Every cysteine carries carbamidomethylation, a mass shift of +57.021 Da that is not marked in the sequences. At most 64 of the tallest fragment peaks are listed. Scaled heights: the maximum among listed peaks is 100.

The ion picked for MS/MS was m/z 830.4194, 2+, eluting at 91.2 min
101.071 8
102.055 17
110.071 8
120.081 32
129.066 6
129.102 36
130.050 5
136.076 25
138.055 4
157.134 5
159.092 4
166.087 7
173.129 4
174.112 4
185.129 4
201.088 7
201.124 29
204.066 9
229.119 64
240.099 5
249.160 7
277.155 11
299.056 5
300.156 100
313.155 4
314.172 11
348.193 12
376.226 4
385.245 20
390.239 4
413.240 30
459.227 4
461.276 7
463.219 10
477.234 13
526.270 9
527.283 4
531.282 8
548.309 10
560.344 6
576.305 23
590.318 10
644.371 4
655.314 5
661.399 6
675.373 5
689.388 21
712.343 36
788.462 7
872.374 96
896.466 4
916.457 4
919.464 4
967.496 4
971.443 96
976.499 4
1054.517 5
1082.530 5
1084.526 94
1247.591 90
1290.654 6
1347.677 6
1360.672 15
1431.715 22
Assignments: 166.09 -> y1 +F, 313.16 -> y2 +F, 712.34 -> y6, 872.37 -> y7 +C, 971.44 -> y8 +V, 1084.53 -> y9 +L, 1247.59 -> y10 +Y, 1360.67 -> y11 +L, 1431.72 -> y12 +A, 229.12 -> b2 +VE, 300.16 -> b3 +A, 413.24 -> b4 +L, 576.31 -> b5 +Y, 689.39 -> b6 +L, 788.46 -> b7 +V, 1290.65 -> b11, 1347.68 -> b12 +G, 201.12 -> a2, 385.25 -> a4, 548.31 -> a5, 157.13 -> internal AL-CO, 185.13 -> internal AL, 201.09 -> internal EA, 249.16 -> internal LY-CO, 277.16 -> internal LY, 314.17 -> internal EAL, 348.19 -> internal ALY, 376.23 -> internal YLV, 390.24 -> internal LYL, 461.28 -> internal ALYL, 477.23 -> internal EALY, 102.06 -> imm. E, 120.08 -> imm. F, 136.08 -> imm. Y
Candidate peptides:
1) VEALYLVCGERGFF, 99%
PTMs: only the fixed ones; Elemental formula: C77H114N18O21S; Calculated mass: 1658.8127 Da; Mass error: +7.0 ppm; Share of listed intensity explained: 82%; Bond coverage: 10 of 13; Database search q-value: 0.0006

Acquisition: The material is from Homo sapiens. Recorded for this sample: genotype: CPE knockout. The spectra come from peptides that were not subjected to protease digestion. The mass spectrometer used for acquisition was Orbitrap Exploris 480.